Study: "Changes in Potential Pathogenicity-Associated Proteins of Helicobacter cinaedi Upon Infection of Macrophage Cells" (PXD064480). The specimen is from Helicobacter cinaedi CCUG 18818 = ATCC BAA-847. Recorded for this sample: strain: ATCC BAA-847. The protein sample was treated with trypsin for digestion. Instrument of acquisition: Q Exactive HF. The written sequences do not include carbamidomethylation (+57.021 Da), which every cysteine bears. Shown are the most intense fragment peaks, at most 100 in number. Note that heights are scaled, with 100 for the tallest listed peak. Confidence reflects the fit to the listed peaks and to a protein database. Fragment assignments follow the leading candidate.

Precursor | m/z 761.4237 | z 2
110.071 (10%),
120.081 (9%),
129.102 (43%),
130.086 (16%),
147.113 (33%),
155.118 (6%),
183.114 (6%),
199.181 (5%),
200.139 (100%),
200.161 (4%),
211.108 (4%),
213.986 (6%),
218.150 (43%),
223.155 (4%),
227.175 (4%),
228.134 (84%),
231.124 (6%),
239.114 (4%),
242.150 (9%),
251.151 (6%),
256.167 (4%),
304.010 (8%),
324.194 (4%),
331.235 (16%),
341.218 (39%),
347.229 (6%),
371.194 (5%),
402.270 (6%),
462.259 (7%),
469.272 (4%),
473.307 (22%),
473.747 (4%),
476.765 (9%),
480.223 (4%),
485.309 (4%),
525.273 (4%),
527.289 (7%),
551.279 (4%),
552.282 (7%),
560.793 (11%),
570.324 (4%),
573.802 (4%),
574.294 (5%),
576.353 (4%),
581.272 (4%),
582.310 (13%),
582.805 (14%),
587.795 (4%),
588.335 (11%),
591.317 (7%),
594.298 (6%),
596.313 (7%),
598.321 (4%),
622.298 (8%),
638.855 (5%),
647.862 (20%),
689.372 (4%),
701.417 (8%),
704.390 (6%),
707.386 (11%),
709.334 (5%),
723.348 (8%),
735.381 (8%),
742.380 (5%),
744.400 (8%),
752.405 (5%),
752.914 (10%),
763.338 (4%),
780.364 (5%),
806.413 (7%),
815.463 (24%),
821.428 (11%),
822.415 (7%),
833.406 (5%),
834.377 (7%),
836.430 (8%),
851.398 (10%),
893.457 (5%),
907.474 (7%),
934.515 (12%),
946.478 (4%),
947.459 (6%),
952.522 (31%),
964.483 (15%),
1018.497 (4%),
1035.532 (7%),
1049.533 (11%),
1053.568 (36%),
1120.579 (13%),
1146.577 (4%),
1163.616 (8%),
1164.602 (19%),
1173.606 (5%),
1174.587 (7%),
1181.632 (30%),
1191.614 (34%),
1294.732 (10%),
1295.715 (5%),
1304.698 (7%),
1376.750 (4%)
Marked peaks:
110.071 → imm. H
129.102 → y_1-H2O
130.086 → y_1-NH3
147.113 → y_1
199.181 → int. LI-CO
200.139 → a_2
211.108 → b_2-NH3
218.150 → y_2
227.175 → int. LI
228.134 → b_2
239.114 → int. TH
242.150 → int. IQ
256.167 → int. AAL
324.194 → b_3-NH3
331.235 → y_3
341.218 → b_3
371.194 → int. IDAA
402.270 → y_4
469.272 → b_4
473.307 → y_5
476.765 → y_9²⁺
480.223 → int. HNID
525.273 → b_9²⁺
527.289 → y_10²⁺
552.282 → b_10-NH3²⁺
560.793 → b_10²⁺
570.324 → b_5
582.310 → y_11-H2O²⁺
582.805 → y_11-NH3²⁺
587.795 → b_11-NH3²⁺
588.335 → y_6
591.317 → y_11²⁺
596.313 → b_11²⁺
638.855 → y_12-H2O²⁺
647.862 → y_12²⁺
689.372 → b_6-H2O
701.417 → y_7
707.386 → b_6
752.914 → parent-NH3²⁺
815.463 → y_8
821.428 → b_7
934.515 → b_8
952.522 → y_9
1049.533 → b_9
1053.568 → y_10
1120.579 → b_10
1163.616 → y_11-H2O
1164.602 → y_11-NH3
1173.606 → b_11-H2O
1174.587 → b_11-NH3
1181.632 → y_11
1191.614 → b_11
1304.698 → b_12
Top hit: NLIQTHNIDAALAK, 99%
Mods: none; Share of listed intensity explained: 75%; Backbone bonds with an ion: 12 of 13; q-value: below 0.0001; From protein: ABC transporter permease protein (HCBAA847_2203, A0AAI8QI50); Residues: 156-169; Organism: Helicobacter cinaedi; Order taken from the database: N1-L2